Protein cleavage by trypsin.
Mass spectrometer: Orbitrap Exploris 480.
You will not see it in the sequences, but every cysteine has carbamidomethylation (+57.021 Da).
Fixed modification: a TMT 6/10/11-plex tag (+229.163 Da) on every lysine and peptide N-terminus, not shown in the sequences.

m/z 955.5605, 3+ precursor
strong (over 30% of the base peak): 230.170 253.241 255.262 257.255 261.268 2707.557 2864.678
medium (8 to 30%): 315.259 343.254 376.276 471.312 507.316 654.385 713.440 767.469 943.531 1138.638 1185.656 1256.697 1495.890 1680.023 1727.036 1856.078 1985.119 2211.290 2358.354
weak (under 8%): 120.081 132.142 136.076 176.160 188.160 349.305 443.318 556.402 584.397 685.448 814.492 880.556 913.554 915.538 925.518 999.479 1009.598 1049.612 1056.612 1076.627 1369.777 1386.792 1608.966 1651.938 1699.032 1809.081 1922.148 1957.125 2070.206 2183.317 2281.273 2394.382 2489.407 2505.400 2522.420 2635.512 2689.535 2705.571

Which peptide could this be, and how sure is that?
LQLETEIEALKEELLFMK
Match confidence: 0.99
Close rivals: none

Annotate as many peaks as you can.
m/z 120.08: imm. F
m/z 230.17: intact tag
m/z 315.26: a1
m/z 343.25: b1
m/z 376.28: y1
m/z 443.32: a2
m/z 471.31: b2
m/z 507.32: y2
m/z 556.40: a3
m/z 584.40: b3
m/z 654.39: y3
m/z 685.45: a4
m/z 713.44: b4
m/z 767.47: y4
m/z 814.49: b5
m/z 880.56: y5
m/z 915.54: a6
m/z 925.52: b6-18
m/z 943.53: b6
m/z 1009.60: y6
m/z 1049.61: b14^2
m/z 1056.61: b7
m/z 1076.63: y14^2
m/z 1138.64: y7
m/z 1185.66: b8
m/z 1256.70: b9
m/z 1369.78: b10
m/z 1495.89: y8
m/z 1680.02: y10
m/z 1699.03: a11
m/z 1727.04: b11
m/z 1856.08: b12
m/z 1922.15: y12
m/z 1957.13: a13
m/z 1985.12: b13
m/z 2211.29: b15
m/z 2281.27: y15
m/z 2358.35: b16
m/z 2394.38: y16
m/z 2489.41: b17
m/z 2505.40: y17-17
m/z 2522.42: y17
m/z 2864.68: prec

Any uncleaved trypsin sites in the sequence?
1 missed, following K11.

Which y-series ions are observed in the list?
y1, y2, y3, y4, y5, y6, y7, y8, y10, y12, y14, y15, y16 and y17.